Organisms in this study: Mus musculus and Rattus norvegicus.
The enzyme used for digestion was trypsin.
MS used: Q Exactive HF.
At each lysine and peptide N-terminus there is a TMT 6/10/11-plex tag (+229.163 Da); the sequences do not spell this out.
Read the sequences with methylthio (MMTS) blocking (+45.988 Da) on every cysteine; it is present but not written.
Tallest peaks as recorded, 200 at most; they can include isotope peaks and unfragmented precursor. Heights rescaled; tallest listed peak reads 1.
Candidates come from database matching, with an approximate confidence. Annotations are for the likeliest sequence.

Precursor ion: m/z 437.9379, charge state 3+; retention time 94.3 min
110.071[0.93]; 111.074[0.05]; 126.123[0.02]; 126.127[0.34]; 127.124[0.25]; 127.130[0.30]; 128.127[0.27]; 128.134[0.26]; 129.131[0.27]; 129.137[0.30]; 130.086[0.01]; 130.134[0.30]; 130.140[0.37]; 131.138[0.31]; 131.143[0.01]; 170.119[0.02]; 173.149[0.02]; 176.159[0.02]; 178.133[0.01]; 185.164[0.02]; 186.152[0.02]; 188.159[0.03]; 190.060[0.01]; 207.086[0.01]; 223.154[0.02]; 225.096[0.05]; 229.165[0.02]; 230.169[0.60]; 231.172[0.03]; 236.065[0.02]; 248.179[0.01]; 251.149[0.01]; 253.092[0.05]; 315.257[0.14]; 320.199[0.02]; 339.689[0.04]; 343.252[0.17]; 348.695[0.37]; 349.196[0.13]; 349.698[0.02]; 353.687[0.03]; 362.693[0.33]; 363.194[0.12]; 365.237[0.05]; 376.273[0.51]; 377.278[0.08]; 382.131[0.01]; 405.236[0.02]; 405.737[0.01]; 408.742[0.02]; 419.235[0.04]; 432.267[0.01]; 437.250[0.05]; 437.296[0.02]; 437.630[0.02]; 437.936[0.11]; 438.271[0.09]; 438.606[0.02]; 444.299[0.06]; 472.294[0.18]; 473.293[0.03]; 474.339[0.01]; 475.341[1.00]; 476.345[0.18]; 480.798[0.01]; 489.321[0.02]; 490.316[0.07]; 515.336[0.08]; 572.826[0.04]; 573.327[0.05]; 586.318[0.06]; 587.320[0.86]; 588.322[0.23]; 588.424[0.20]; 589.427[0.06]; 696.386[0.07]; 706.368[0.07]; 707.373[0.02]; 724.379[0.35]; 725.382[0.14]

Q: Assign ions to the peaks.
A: 110.07 (Imm-H); 111.07 (Imm-H M+1); 126.12 (tag reporter); 126.13 (tag reporter); 127.12 (tag reporter); 127.13 (tag reporter); 128.13 (tag reporter); 128.13 (tag reporter); 129.13 (tag reporter); 129.14 (tag reporter); 130.13 (tag reporter); 130.14 (tag reporter); 131.14 (tag reporter); 131.14 (tag reporter); 223.15 (internal HI-CO); 225.10 (internal DH-CO); 230.17 (cleaved tag); 231.17 (cleaved tag M+1); 251.15 (internal HI); 253.09 (internal DH); 315.26 (a1); 343.25 (b1); 353.69 (b4-H2O++); 362.69 (b4++); 363.19 (b4++ M+1); 376.27 (y1); 377.28 (y1 M+1); 382.13 (internal EDH); 419.24 (b5++); 437.94 (parent+++); 438.27 (parent+++ M+1); 438.61 (parent+++ M+2); 444.30 (a2); 472.29 (b2); 473.29 (b2 M+1); 475.34 (y2); 476.35 (y2 M+1); 587.32 (b3); 588.32 (b3 M+1); 588.42 (y3); 589.43 (y3 M+1); 696.39 (a4); 706.37 (b4-H2O); 707.37 (b4-H2O M+1); 724.38 (b4); 725.38 (b4 M+1)

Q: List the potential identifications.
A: IEDHIVK, probability 99%